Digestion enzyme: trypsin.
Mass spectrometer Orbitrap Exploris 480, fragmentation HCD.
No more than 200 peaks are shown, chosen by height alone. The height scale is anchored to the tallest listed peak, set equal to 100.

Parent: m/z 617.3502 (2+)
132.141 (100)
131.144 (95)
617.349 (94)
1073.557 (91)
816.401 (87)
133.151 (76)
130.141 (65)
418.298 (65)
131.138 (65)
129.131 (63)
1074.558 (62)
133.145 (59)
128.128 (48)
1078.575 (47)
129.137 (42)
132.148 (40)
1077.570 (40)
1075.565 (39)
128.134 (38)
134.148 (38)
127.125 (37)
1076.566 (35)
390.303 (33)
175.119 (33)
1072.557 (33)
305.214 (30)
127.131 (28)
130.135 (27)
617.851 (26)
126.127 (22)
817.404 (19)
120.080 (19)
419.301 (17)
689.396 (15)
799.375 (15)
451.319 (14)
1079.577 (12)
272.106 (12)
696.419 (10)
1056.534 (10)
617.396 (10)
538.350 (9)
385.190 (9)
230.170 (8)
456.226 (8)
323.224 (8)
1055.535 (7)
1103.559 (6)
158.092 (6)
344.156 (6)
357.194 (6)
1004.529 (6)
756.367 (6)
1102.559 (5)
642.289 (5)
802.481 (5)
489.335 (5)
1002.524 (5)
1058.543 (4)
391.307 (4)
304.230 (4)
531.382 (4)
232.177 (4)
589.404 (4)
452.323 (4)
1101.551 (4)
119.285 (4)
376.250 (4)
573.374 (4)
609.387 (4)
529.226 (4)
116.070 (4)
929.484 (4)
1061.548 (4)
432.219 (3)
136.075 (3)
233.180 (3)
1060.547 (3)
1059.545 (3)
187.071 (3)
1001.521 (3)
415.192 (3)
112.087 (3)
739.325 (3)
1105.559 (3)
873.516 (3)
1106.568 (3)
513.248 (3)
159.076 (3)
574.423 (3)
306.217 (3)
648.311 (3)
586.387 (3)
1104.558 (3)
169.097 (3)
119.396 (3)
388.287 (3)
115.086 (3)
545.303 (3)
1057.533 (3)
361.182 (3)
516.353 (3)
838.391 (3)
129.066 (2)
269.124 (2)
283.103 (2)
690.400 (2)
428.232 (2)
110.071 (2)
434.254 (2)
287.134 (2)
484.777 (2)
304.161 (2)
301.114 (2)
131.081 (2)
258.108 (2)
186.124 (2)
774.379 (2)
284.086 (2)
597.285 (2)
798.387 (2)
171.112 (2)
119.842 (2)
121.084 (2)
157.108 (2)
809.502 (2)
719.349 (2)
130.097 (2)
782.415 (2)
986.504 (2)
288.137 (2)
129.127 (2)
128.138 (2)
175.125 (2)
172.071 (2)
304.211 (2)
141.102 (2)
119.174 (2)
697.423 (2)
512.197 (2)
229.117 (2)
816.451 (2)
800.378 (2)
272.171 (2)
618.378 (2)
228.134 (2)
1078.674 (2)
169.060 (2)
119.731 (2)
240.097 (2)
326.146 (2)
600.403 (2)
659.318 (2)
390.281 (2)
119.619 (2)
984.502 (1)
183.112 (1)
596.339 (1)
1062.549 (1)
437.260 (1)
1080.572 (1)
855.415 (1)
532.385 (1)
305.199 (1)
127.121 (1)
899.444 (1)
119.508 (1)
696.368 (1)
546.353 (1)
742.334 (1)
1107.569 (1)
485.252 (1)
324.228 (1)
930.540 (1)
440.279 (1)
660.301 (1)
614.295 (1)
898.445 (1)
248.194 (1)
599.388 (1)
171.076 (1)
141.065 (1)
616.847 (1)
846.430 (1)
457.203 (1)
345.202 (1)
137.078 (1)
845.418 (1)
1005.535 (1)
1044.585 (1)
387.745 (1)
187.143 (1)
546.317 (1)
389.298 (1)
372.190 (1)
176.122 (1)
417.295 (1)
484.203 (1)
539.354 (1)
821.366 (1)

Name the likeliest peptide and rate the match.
{"(+304.21)-IPACIAGER": "99%"}

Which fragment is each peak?
| m/z | ion |
|---|---|
| 132.141 | reporter ion |
| 131.144 | reporter ion |
| 617.349 | precursor^2 |
| 816.401 | y8 |
| 133.151 | reporter ion |
| 130.141 | reporter ion |
| 418.298 | b1 |
| 131.138 | reporter ion |
| 129.131 | reporter ion |
| 133.145 | reporter ion |
| 128.128 | reporter ion |
| 129.137 | reporter ion |
| 132.148 | reporter ion |
| 128.134 | reporter ion |
| 134.148 | reporter ion |
| 127.125 | reporter ion |
| 390.303 | a1 |
| 175.119 | y1 |
| 305.214 | cleaved tag |
| 127.131 | reporter ion |
| 130.135 | reporter ion |
| 617.851 | precursor^2 13C |
| 126.127 | reporter ion |
| 817.404 | y8 13C |
| 419.301 | b1 13C |
| 689.396 | b4 |
| 799.375 | y8-NH3 |
| 272.106 | int(PAC) |
| 385.190 | int(PACI) |
| 456.226 | int(PACIA) |
| 158.092 | y1-NH3 |
| 344.156 | y3-NH3 |
| 802.481 | b5 |
| 391.307 | a1 13C |
| 432.219 | y4 |
| 415.192 | y4-NH3 |
| 112.087 | imm. R-NH3 |
| 873.516 | b6 |
| 513.248 | int(PACIAG) |
| 306.217 | cleaved tag 13C |
| 648.311 | y6 |
| 586.387 | b3 |
| 545.303 | y5 |
| 361.182 | y3 |
| 690.400 | b4 13C |
| 287.134 | y2-NH3 |
| 304.161 | y2 |
| 258.108 | int(AGE) |
| 798.387 | y8-H2O |
| 157.108 | y1-H2O |
| 719.349 | y7 |
| 288.137 | int(ACI) |
| 129.127 | reporter ion |
| 128.138 | reporter ion |
| 800.378 | y8-NH3 13C |
| 240.097 | int(AGE-H2O) |
| 127.121 | reporter ion |
| 930.540 | b7 |
| 176.122 | y1 13C |

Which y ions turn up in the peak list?
y1, y2, y3, y4, y5, y6, y7 and y8.

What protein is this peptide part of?
Neutrophil defensin 3 (DEFA3, P59666), residues 70 to 78; it is shared, with other genes numbering 1.

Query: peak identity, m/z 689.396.
Ion: b4. m/z: 689.396. Corresponds to the first 4 residues (IPAC), charge 1+.